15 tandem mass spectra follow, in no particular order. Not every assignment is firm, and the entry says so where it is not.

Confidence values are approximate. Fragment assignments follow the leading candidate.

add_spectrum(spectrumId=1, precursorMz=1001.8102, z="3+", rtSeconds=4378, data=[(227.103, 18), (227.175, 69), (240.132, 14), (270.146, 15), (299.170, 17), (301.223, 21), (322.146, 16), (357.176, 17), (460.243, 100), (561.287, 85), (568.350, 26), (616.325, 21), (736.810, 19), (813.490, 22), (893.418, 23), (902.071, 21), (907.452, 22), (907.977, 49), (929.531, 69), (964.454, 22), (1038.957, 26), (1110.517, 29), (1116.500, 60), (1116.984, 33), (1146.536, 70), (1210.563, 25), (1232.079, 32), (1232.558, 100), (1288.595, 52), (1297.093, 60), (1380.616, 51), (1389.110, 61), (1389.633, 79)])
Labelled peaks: 460.243 -> y4, 561.287 -> y5 +T, 929.531 -> y9, 893.418 -> y16++, 1110.517 -> y20++, 1232.079 -> y23++ +GDA, 1389.110 -> y26++ +GQE, 227.175 -> b2 +IL, 1380.616 -> y26-NH3++, 1288.595 -> b13-NH3, 299.170 -> internal-LGQ
Putative peptide: ILGQEGDASYLASEISTWDGVIVTPSEK and a calcium ion in place of two protons (+37.947 Da), position not fixed by the fragments
Confidence: 40%

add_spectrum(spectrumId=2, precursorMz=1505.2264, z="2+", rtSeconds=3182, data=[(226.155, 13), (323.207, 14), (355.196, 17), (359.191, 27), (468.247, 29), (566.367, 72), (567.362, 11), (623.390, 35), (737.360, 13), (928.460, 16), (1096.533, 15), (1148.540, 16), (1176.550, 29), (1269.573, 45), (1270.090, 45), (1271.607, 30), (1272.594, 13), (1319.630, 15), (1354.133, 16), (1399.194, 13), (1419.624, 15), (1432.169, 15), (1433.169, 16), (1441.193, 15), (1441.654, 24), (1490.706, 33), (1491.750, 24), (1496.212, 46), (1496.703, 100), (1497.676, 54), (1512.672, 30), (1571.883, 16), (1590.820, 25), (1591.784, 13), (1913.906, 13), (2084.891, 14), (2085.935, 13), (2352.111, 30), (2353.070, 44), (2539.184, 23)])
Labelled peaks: 468.247 -> y4, 1096.533 -> y10, 1441.654 -> y13 +GHE[Cation:Na], 1512.672 -> y14 +A, 2084.891 -> y19, 2352.111 -> y22 +GPL, 1176.550 -> y22++, 1269.573 -> y23++ +W, 1271.607 -> b12, 1913.906 -> b18, 1432.169 -> b27++, 355.196 -> b4-H2O, 1496.212 -> prec-H2O++, 1496.703 -> prec-NH3++, 359.191 -> internal-TSAV
Putative peptide: ITSAVWGPLGEC[Carbamidomethyl]IIAGHESGELNQYSAK, carrying a sodium ion in place of a proton (+21.982 Da) at an undetermined site
Confidence: 40%

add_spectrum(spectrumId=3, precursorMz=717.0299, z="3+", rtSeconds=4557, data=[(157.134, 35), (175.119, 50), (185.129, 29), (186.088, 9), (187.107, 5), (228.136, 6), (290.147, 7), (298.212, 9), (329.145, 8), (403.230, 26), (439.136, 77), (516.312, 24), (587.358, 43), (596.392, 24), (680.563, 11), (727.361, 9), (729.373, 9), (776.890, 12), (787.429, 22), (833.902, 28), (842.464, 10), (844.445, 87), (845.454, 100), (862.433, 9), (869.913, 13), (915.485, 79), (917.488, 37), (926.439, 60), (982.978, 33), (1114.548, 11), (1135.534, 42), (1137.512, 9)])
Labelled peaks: 175.119 -> y1 +R, 290.147 -> y2 +D, 403.230 -> y3 +L, 516.312 -> y4 +L, 587.358 -> y5 +A, 787.429 -> y7 +AE, 844.445 -> y8 +G, 915.485 -> y9 +A, 833.902 -> y16++, 926.439 -> y18++ +NA, 982.978 -> y19++ +I, 185.129 -> b2 +AL, 298.212 -> b3 +I, 862.433 -> b8, 1135.534 -> b11 +ASD, 157.134 -> a2, 186.088 -> internal-NA, 228.136 -> internal-IN, 329.145 -> internal-AGAE
Putative peptide: ALINADELASDVAGAEALLDR + a sodium ion in place of a proton (+21.982 Da) (site open)
Confidence: 90%

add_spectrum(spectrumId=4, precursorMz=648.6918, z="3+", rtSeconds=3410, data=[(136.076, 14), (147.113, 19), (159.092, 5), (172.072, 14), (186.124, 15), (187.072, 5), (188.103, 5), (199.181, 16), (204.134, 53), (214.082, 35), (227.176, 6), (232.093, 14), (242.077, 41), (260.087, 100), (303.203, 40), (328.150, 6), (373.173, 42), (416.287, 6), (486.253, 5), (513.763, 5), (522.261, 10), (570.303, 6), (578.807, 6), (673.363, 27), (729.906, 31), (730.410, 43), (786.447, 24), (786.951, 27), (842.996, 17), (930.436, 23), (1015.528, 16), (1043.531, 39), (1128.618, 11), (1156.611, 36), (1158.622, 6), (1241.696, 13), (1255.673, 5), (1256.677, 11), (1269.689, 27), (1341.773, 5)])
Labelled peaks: 147.113 -> y1 +K, 204.134 -> y2 +G, 303.203 -> y3 +V, 416.287 -> y4 +I, 673.363 -> y12++, 729.906 -> y13++ +L, 786.447 -> y14++ +L, 842.996 -> y15++ +L, 260.087 -> b2 +[Carbamidomethyl]-SD, 373.173 -> b3 +L, 486.253 -> b4 +L, 186.124 -> y2-H2O, 242.077 -> b2-H2O, 232.093 -> a2, 199.181 -> internal-LL-CO, 227.176 -> internal-LL, 159.092 -> immonium W, 730.410 -> y13++ 13C, 786.951 -> y14++ 13C
Putative peptide: [Carbamidomethyl]-SDLLLSGRDWNTLIVGK
Confidence: 70%

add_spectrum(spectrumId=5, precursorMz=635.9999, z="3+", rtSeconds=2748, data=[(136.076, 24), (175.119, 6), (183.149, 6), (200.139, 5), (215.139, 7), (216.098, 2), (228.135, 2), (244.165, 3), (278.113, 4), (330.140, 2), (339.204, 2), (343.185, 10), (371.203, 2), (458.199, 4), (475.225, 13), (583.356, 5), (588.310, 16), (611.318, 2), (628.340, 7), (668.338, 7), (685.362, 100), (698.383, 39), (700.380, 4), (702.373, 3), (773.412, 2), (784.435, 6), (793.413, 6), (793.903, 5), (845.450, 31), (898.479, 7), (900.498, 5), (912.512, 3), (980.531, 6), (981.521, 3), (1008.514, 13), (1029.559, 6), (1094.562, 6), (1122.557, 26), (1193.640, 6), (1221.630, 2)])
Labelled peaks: 175.119 -> y1 +R, 475.225 -> y3 +QD[Carbamidomethyl], 588.310 -> y4 +I, 685.362 -> y5 +P, 343.185 -> y5++, 784.435 -> y6 +V, 898.479 -> y7 +N, 371.203 -> b3 +VRD, 583.356 -> b5 +VL, 698.383 -> b6 +D, 845.450 -> b7 +F, 1008.514 -> b8 +Y, 1122.557 -> b9 +N, 1221.630 -> b10 +V, 611.318 -> b10++, 330.140 -> y2-NH3, 458.199 -> y3-NH3, 668.338 -> y5-NH3, 1094.562 -> a9, 278.113 -> internal-YN, 339.204 -> internal-PIQ, 136.076 -> immonium Y
Putative peptide: VRDVLDFYNVPIQD[Carbamidomethyl]R
Confidence: 75%

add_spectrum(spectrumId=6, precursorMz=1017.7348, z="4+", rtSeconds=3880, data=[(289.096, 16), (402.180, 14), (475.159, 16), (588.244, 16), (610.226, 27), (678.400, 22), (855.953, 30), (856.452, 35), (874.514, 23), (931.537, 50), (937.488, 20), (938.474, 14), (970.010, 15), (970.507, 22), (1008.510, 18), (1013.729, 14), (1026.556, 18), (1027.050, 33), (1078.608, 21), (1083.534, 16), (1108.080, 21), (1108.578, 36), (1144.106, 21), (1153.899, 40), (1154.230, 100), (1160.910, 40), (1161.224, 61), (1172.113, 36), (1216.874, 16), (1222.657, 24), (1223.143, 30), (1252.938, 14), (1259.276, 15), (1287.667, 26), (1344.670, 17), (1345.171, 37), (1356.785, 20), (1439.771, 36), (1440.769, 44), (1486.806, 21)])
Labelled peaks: 678.400 -> y5, 874.514 -> y7 +PV, 931.537 -> y8 +G, 1078.608 -> y9 +F, 1439.771 -> y12 +PTY, 855.953 -> y14++ +RD, 970.010 -> y16++ +ID, 1026.556 -> y17++ +L, 1108.080 -> y18++ +Y, 1172.113 -> y20++ +GA, 1344.670 -> y23++ +DET, 402.180 -> b3 +LC[Carbamidomethyl]Q, 610.226 -> b5 +AD[Cation:Na], 856.452 -> y14++ 13C, 970.507 -> y16++ 13C, 1027.050 -> y17++ 13C, 1108.578 -> y18++ 13C, 1345.171 -> y23++ 13C, 1440.769 -> y12 13C
Putative peptide: LC[Carbamidomethyl]QADPDLDSDKDETGAYLIDRDPTYFGPVLNYLR and a sodium ion in place of a proton (+21.982 Da), position not fixed by the fragments
Confidence: 40%

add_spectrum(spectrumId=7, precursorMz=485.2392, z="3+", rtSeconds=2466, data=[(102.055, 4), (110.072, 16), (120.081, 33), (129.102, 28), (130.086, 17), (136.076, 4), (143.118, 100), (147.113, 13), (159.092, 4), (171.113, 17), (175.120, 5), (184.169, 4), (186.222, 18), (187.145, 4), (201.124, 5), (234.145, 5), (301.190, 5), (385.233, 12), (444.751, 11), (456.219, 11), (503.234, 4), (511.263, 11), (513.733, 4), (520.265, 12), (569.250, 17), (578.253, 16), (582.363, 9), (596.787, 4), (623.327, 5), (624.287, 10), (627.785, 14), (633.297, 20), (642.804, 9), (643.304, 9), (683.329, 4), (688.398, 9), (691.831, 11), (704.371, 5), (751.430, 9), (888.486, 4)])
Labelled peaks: 147.113 -> y1 +K, 234.145 -> y2 +S, 751.430 -> y7, 888.486 -> y8 +H, 444.751 -> y8++, 691.831 -> y12++, 171.113 -> b2 +AV, 129.102 -> y1-H2O, 130.086 -> y1-NH3, 633.297 -> y11-H2O++, 683.329 -> y12-NH3++, 143.118 -> a2, 201.124 -> internal-SL, 102.055 -> immonium E, 110.072 -> immonium H, 120.081 -> immonium F
Putative peptide: AVEDIHGLFSLSK and a calcium ion in place of two protons (+37.947 Da), position not fixed by the fragments
Confidence: 90%

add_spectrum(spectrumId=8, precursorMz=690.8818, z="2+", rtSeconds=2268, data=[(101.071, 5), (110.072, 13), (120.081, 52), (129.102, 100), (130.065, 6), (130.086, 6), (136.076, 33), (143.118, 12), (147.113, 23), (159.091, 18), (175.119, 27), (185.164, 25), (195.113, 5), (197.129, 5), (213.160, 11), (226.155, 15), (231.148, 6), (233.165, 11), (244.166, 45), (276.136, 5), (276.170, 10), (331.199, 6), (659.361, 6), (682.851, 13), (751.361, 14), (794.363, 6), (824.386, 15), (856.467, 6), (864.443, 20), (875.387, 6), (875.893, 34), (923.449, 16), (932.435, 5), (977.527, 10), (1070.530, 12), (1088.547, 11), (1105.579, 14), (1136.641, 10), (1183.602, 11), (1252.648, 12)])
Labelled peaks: 147.113 -> y1 +K, 244.166 -> y2 +P, 331.199 -> y3 +S, 751.361 -> y6 +D[Carbamidomethyl]FT, 864.443 -> y7 +L, 977.527 -> y8 +I, 1105.579 -> y9 +Q, 1252.648 -> y10 +F, 276.170 -> b2 +KF, 129.102 -> y1-H2O, 130.086 -> y1-NH3, 226.155 -> y2-H2O, 1088.547 -> y9-NH3, 101.071 -> immonium Q, 120.081 -> immonium F
Putative peptide: KFQILD[Carbamidomethyl]FTSPK
Confidence: 70%

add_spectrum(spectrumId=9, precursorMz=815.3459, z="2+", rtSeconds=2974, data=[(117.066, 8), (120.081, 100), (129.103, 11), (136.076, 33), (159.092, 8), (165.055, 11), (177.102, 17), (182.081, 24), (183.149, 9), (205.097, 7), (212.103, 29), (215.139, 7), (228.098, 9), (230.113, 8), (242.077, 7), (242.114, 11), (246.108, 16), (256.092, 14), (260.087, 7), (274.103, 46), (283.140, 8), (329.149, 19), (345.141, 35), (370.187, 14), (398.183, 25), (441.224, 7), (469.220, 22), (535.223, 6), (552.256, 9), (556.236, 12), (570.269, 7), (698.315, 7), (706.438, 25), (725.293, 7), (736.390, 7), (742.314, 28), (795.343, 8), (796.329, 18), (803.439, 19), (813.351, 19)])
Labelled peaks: 182.081 -> y1 +Y, 329.149 -> y2 +F, 274.103 -> b2 +[Carbamidomethyl]-SE, 345.141 -> b3 +A, 556.236 -> b5 +PN, 742.314 -> b6 +W, 813.351 -> b7 +A, 256.092 -> b2-H2O, 725.293 -> b6-NH3, 795.343 -> b7-H2O, 796.329 -> b7-NH3, 117.066 -> a1, 246.108 -> a2, 177.102 -> internal-GF-CO, 205.097 -> internal-GF, 212.103 -> internal-PN, 230.113 -> internal-TQ, 242.077 -> internal-DSG-H2O, 260.087 -> internal-DSG, 283.140 -> internal-APN, 398.183 -> internal-PNW, 469.220 -> internal-APNW, 570.269 -> internal-PNWAT, 120.081 -> immonium F, 136.076 -> immonium Y, 159.092 -> immonium W
Putative peptide: [Carbamidomethyl]-SEAPNWATQDSGFY
Confidence: 70%

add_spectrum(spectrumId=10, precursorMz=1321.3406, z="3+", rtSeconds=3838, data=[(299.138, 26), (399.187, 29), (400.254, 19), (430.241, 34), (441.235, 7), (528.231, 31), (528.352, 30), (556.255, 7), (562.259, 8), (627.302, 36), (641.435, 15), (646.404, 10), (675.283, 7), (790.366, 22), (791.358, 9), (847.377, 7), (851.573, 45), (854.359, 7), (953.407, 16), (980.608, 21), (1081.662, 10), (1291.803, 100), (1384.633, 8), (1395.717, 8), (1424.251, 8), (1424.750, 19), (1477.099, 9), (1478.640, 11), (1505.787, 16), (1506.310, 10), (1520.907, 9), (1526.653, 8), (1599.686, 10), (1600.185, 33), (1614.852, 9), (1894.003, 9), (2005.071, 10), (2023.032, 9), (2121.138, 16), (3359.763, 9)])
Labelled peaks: no assignments
Putative peptide: no peptide assigned

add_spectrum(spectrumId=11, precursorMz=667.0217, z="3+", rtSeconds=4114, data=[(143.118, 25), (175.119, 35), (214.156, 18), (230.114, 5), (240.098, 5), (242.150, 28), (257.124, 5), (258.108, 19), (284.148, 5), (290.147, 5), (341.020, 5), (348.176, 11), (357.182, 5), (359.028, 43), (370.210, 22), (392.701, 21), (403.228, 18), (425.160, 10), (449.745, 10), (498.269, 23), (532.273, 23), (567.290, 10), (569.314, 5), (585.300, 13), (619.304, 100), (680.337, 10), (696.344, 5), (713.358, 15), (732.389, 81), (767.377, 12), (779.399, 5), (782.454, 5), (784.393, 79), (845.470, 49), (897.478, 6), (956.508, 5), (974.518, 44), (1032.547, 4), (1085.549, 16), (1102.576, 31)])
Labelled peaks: 175.119 -> y1 +R, 290.147 -> y2 +D, 403.228 -> y3 +L, 532.273 -> y4 +E, 619.304 -> y5 +S, 732.389 -> y6 +I, 845.470 -> y7 +L, 974.518 -> y8 +E, 1102.576 -> y9 +Q, 242.150 -> b2 +[Carbamidomethyl]-LA, 370.210 -> b3 +Q, 498.269 -> b4 +Q, 585.300 -> b5 +S, 713.358 -> b6 +Q, 784.393 -> b7 +A, 897.478 -> b8 +L, 956.508 -> y8-H2O, 1085.549 -> y9-NH3, 567.290 -> b5-H2O, 767.377 -> b7-NH3, 143.118 -> a1, 214.156 -> a2, 230.114 -> internal-QE-CO, 240.098 -> internal-QE-H2O, 257.124 -> internal-QQ, 258.108 -> internal-QE
Putative peptide: [Carbamidomethyl]-LAQQSQALQELISELDR
Confidence: 65%

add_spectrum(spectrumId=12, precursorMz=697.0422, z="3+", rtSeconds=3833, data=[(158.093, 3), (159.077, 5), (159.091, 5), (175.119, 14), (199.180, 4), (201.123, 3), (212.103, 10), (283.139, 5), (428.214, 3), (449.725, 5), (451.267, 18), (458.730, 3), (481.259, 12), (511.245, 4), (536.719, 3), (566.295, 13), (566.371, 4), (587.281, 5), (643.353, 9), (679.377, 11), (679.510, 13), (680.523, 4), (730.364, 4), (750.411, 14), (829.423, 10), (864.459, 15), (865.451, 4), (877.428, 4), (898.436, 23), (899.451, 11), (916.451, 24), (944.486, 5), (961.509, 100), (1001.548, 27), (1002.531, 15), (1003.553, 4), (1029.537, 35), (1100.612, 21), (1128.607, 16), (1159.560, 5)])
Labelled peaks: 175.119 -> y1 +R, 451.267 -> y3 +YI, 566.295 -> y4 +D, 679.377 -> y5 +L, 750.411 -> y6 +A, 864.459 -> y7 +N, 961.509 -> y8 +P, 481.259 -> y8++, 643.353 -> b5, 829.423 -> b6 +E[Carbamidomethyl], 916.451 -> b7 +S, 458.730 -> b7++, 1029.537 -> b8 +L, 1128.607 -> b9 +V, 158.093 -> y1-NH3, 944.486 -> y8-NH3, 898.436 -> b7-H2O, 449.725 -> b7-H2O++, 1001.548 -> a8, 1100.612 -> a9, 201.123 -> internal-SL, 212.103 -> internal-PN, 283.139 -> internal-PNA
Putative peptide: RFPELE[Carbamidomethyl]SLVPNALDYIR
Confidence: 65%
Close rivals: [Carbamidomethyl]-RFPELESLVPNALDYIR, probability 10%
Too few site-determining ions to place the modification firmly.

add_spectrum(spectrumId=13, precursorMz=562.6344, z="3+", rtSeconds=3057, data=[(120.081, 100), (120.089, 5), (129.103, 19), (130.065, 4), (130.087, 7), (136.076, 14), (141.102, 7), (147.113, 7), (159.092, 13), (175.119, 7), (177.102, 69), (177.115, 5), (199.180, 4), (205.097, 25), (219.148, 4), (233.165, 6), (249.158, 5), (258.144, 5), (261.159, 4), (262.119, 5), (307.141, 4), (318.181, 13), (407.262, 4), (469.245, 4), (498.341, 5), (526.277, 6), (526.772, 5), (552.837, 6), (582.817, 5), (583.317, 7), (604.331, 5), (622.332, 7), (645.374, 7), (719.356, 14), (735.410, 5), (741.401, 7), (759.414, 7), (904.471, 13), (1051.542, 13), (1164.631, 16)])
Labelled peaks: 147.113 -> y1 +K, 604.331 -> y6, 719.356 -> y7 +D, 904.471 -> y8 +K[Carbamidomethyl], 1051.542 -> y9 +F, 526.277 -> y9++, 1164.631 -> y10 +L, 582.817 -> y10++, 741.401 -> y13++ +GFI, 205.097 -> b2 +GF, 262.119 -> b3 +G, 129.103 -> y1-H2O, 130.087 -> y1-NH3, 258.144 -> y2-H2O, 177.102 -> a2, 233.165 -> internal-FI-CO, 261.159 -> internal-FI, 318.181 -> internal-GFI, 120.081 -> immonium F, 583.317 -> y10++ 13C
Putative peptide: GFGFILFK[Carbamidomethyl]DAASVEK
Confidence: 75%

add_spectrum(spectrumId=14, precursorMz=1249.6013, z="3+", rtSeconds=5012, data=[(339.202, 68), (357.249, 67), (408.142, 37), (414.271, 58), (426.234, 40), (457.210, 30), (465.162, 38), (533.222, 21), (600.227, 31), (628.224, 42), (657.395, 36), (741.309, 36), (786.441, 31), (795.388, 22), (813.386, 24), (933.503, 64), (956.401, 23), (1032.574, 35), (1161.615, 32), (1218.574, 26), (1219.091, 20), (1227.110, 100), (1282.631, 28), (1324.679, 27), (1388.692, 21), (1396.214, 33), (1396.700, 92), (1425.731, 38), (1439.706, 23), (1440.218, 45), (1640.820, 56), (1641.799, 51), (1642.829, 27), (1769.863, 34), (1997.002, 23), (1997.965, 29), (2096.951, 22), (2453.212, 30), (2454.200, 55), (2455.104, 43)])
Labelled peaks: 357.249 -> y3 +PIK, 657.395 -> y5 +K[Carbamidomethyl]D, 786.441 -> y6 +E, 933.503 -> y7 +F, 1032.574 -> y8 +V, 1161.615 -> y9 +E, 1324.679 -> y10 +Y, 1425.731 -> y11 +T, 1640.820 -> y13 +SQ, 1769.863 -> y14 +E, 1997.002 -> y16 +NL, 2453.212 -> y20, 1227.110 -> y20++, 1396.214 -> y23++ +PLQ, 1439.706 -> y24++ +S, 1641.799 -> y27++ +YLQ, 465.162 -> b4, 628.224 -> b5 +Y, 741.309 -> b6 +L, 956.401 -> b8 +QS, 1218.574 -> y20-NH3++, 1282.631 -> y21-NH3++, 600.227 -> a5, 339.202 -> internal-PLQ, 408.142 -> internal-YED, 426.234 -> internal-LQSP, 457.210 -> internal-PLMD, 1440.218 -> y24++ 13C, 2454.200 -> y20 13C
Putative peptide: GYEDYLQSPLQPLMDNLESQTYEVFEK[Carbamidomethyl]DPIK
Confidence: 40%
Close rivals: GYEDYLQSPLQPLMDNLESQTYEVFEKD[Carbamidomethyl]PIK, probability 20%; GYEDYLQSPLQPLMDNLESQTYEVFEKDPIK[Carbamidomethyl], probability 5%
Too few site-determining ions to place the modification firmly.

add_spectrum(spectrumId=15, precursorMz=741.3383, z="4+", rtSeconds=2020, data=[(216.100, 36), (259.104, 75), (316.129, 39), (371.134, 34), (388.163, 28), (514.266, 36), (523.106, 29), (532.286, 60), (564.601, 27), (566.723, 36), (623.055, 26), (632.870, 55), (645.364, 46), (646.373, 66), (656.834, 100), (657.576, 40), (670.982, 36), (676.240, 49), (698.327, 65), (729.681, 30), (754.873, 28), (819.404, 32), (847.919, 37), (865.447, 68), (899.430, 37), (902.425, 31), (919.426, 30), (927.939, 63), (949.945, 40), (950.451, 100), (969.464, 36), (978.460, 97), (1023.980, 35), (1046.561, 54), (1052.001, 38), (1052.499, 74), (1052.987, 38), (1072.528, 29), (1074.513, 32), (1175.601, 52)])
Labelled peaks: 514.266 -> y4, 902.425 -> y7 +HNH, 1072.528 -> y9 +GL, 698.327 -> y11++ +H[Carbamidomethyl]E, 754.873 -> y12++ +L, 847.919 -> y14++ +SV, 927.939 -> y15++ +C[Carbamidomethyl], 978.460 -> y16++ +T, 1052.001 -> y17++ +F, 388.163 -> b3 +SNW, 919.426 -> y15-NH3++, 969.464 -> y16-H2O++, 371.134 -> b3-NH3, 1052.499 -> y17++ 13C
Putative peptide: SNWEAGNTFTC[Carbamidomethyl]SVLH[Carbamidomethyl]EGLHNHHTEK
Confidence: 25%
Close rivals: SNWEAGNTFTC[Carbamidomethyl]SVLHE[Carbamidomethyl]GLHNHHTEK, probability 10%
Too few site-determining ions to place the modification firmly.

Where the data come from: In terms of species, the sample is from Homo sapiens. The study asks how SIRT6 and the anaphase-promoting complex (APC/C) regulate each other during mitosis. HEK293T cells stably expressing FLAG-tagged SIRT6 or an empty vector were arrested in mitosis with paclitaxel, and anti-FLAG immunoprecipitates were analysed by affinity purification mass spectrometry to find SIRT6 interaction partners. Proteins were cut into peptides with trypsin. Peptides were fragmented with HCD and the spectra were recorded on Q Exactive HF.